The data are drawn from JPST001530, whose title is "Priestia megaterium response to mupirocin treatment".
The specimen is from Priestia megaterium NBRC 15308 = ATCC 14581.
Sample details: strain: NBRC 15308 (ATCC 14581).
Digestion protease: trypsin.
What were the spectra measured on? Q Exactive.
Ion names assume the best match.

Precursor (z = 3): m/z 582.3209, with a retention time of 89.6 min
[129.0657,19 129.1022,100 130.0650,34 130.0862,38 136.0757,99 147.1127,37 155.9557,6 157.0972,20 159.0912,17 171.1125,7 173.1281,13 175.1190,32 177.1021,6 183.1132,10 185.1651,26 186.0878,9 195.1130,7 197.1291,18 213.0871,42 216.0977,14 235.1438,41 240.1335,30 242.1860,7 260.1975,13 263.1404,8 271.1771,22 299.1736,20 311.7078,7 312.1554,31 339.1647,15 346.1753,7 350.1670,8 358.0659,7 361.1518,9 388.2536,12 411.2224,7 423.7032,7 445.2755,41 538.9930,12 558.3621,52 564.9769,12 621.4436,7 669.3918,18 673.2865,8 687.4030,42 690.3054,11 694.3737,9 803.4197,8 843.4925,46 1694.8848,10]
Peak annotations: int(GA) 129.0657, y1-H2O 129.1022, y1-NH3 130.0862, imm(Y) 136.0757, y1 147.1127, int(GV) 157.0972, int(IG) 171.1125, int(GGA) 186.0878, int(PD) 213.0871, int(TN) 216.0977, a2 235.1438, y2-H2O 242.1860, y2 260.1975, b2 263.1404, int(IGGA) 299.1736, int(PDV) 312.1554, b3-H2O 346.1753, y4 388.2536, y5 445.2755, y6 558.3621, y7-H2O 669.3918, b6-NH3 673.2865, y7 687.4030, b6 690.3054, y9 843.4925
Candidates, best first: {"VYTNPDVIGVEIGGALK": "99%"}
Modifications: none
Chemical formula: C79H129N19O25
Bonds covered: 9 of 16
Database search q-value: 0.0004
Protein: Glycerol-3-phosphate dehydrogenase [NAD(P)+] (gpsA, A0A0B6AIZ0)
Organism: Priestia megaterium